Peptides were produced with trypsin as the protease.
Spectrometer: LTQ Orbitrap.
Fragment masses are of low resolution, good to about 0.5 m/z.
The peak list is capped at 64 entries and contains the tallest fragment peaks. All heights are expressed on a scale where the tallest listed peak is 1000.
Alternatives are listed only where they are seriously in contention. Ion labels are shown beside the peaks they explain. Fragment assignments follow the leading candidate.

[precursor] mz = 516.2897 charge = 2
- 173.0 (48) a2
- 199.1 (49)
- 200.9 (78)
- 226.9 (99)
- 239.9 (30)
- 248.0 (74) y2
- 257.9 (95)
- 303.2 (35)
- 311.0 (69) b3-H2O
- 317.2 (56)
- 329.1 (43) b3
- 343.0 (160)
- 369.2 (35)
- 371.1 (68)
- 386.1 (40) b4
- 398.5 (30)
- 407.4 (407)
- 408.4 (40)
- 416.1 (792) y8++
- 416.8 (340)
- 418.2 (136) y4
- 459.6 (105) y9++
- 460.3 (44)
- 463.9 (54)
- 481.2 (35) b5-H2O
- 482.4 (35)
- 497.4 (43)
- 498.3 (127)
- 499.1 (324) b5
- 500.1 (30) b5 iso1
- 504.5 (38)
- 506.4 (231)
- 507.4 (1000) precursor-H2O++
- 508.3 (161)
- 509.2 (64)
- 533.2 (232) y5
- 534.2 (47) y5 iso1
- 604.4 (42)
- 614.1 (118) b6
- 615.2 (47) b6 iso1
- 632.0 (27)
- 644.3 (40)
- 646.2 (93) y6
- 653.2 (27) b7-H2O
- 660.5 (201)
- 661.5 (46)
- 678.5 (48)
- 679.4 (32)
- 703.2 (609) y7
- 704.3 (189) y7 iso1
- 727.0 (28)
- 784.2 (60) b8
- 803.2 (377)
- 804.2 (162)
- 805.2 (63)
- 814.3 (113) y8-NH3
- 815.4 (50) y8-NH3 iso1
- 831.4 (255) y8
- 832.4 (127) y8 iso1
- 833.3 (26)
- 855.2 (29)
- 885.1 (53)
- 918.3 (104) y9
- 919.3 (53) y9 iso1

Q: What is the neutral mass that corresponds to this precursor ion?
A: 1030.565 Da. Working: subtract the proton mass 1.00728 from the m/z, then multiply by 2.

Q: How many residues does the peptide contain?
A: Residue count: 10.

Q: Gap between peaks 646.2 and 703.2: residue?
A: The gap is 57.0, which matches glycine (G), residue mass 57.0.

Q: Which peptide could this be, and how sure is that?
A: LSQGLDGLTK
Conf.: 99%

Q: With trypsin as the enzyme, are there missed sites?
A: Zero missed sites.